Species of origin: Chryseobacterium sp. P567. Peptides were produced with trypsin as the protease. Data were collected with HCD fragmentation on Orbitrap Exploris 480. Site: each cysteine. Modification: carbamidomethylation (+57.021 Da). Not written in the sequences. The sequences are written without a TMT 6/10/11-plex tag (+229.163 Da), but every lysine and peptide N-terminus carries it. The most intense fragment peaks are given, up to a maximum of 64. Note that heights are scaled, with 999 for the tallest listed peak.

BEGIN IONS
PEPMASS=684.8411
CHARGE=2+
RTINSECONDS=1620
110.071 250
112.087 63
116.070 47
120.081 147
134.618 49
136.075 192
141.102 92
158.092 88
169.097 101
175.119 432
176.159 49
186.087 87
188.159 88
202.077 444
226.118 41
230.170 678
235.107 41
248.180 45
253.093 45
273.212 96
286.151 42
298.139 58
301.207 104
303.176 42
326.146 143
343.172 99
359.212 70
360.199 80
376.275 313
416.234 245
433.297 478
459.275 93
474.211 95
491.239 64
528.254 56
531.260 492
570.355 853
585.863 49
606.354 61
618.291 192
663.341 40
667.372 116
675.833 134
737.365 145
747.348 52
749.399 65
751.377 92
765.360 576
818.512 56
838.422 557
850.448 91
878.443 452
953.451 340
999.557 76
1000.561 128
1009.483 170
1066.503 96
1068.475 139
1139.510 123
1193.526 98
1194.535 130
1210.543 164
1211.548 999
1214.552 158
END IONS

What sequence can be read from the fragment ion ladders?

The precursor is at m/z 684.8411, its charge is 2+, and its neutral mass is 1367.668 Da.

y ions read from the C-terminal end; the starting point is water plus a proton (19.018):
y1 175.119: +156.101 = R
y2 303.176: +128.057 = Q
y3 360.199: +57.023 = G
y4 491.239: +131.040 = M
y? 838.422: +347.183 = an unassigned stretch
y? 953.451: +115.029 = D
y? 1068.475: +115.024 = D
From the final y ion to the full peptide (MH+): 300.20 = A with the terminal +229.16

b ions: N-terminus first, starting mass one proton (1.007):
b1 301.207: +300.200 = A with the terminal +229.16
b2 416.234: +115.027 = D
b3 531.260: +115.026 = D
b4 618.291: +87.031 = S
b5 765.360: +147.069 = F
b6 878.443: +113.083 = L/I
b7 1009.483: +131.040 = M
b8 1066.503: +57.020 = G
Difference between MH+ less water and the last b ion: 284.16 = a gap consistent with Q + R

Match: ADDSFIMGQR, calculated mass 1367.671 Da. Note that the steps do not separate L from I.

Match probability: 99%
Fragment ions:
175.12 → y1
303.18 → y2
360.20 → y3
491.24 → y4
838.42 → y7
953.45 → y8
1068.48 → y9
301.21 → b1
416.23 → b2
531.26 → b3
618.29 → b4
765.36 → b5
878.44 → b6
1009.48 → b7
1066.50 → b8
158.09 → y1-NH3
286.15 → y2-NH3
343.17 → y3-NH3
474.21 → y4-NH3
747.35 → b5-H2O
273.21 → a1
737.37 → a5
850.45 → a6
675.83 → p-H2O^2+
186.09 → internal GQ
235.11 → internal SF
112.09 → Imm-R-NH3
120.08 → Imm-F
230.17 → intact tag